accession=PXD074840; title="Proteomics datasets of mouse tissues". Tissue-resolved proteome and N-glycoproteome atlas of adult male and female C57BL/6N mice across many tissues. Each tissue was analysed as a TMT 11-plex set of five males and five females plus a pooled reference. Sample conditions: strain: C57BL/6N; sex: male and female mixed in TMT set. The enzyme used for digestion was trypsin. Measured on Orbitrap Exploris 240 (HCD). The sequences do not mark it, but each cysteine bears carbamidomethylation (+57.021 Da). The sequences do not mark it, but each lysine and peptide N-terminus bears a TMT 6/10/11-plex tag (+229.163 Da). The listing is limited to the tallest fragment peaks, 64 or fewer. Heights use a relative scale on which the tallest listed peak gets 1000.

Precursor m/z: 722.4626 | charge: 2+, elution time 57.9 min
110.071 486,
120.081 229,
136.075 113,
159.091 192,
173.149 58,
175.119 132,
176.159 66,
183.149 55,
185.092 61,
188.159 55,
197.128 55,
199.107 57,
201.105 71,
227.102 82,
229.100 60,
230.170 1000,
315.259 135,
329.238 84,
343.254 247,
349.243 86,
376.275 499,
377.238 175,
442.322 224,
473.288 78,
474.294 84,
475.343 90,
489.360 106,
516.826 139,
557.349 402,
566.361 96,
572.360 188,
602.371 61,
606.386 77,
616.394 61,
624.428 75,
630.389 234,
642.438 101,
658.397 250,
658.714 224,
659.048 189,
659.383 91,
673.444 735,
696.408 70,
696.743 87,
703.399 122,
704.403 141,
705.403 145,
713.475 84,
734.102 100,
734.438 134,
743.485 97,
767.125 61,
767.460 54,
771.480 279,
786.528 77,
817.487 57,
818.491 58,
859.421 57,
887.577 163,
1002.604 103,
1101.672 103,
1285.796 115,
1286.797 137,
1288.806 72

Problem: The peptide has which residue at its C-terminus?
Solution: Lysine [K].

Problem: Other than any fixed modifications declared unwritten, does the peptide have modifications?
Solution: No, none.

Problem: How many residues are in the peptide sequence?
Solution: It has 9 residues.

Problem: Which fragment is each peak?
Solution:
tag ion: 230.170
a1: 315.259
b1: 343.254
y1: 376.275
b2: 442.322
y2: 489.360
b3: 557.349
b4: 658.397
y4: 673.444
a5: 743.485
b5: 771.480
y5: 786.528
y6: 887.577
y7: 1002.604
y8: 1101.672

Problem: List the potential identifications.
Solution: LVDTLPSIK (high)

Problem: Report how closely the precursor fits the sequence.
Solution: The theoretical value, m/z 722.4630, yields a relative error of -0.5 ppm.

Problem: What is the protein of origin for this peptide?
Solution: Carbonic anhydrase 5B, mitochondrial (Ca5b, Q9QZA0), residues 196 to 204.

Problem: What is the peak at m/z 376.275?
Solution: Identity of m/z 376.275: y1 - the last residue (K), charge 1+.